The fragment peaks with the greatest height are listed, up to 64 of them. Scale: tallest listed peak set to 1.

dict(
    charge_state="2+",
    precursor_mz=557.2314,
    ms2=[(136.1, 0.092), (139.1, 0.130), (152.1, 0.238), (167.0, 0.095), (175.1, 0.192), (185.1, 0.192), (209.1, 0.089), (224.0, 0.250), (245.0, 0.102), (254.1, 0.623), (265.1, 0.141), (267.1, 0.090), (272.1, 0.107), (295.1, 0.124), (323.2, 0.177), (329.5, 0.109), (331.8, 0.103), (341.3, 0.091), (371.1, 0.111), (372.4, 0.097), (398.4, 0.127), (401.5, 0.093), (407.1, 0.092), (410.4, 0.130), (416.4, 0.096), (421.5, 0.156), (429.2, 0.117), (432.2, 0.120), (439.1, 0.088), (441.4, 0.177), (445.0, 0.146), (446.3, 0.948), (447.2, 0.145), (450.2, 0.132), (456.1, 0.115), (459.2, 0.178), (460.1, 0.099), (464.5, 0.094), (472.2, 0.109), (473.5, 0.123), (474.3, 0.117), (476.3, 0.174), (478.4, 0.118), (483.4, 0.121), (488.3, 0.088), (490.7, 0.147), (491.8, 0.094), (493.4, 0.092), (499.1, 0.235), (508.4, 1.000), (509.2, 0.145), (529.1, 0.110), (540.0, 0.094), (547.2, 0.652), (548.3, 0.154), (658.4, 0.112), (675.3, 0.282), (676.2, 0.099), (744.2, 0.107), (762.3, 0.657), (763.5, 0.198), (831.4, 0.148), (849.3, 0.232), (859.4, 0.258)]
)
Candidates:
  S[Phospho]PSSQTPSSR (moderate, 65%)
  SPS[Phospho]SQTPSSR (very low, 20%)
  SPSS[Phospho]QTPSSR (very low, 10%)
Source protein: Denticleless protein homolog (Dtl, Q3TLR7) | Precursor neutral mass: 1112.448 Da
Interpreted peaks, assuming the first:
175.1,y1+
446.3,y4+
547.2,y5+
675.3,y6+
762.3,y7+
849.3,y8+
265.1,b2+
439.1,b4+
429.2,y4-NH3+
167.0,b2-H3PO4+
254.1,b3-H3PO4+
508.4,p-H3PO4++
447.2,y4+ M+1
676.2,y6+ M+1
763.5,y7+ M+1

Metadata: Sample organism: Mus musculus. The mass spectrometer used for acquisition was Orbitrap Fusion Lumos. Fragments were measured at unit resolution, so match them within 0.5 m/z.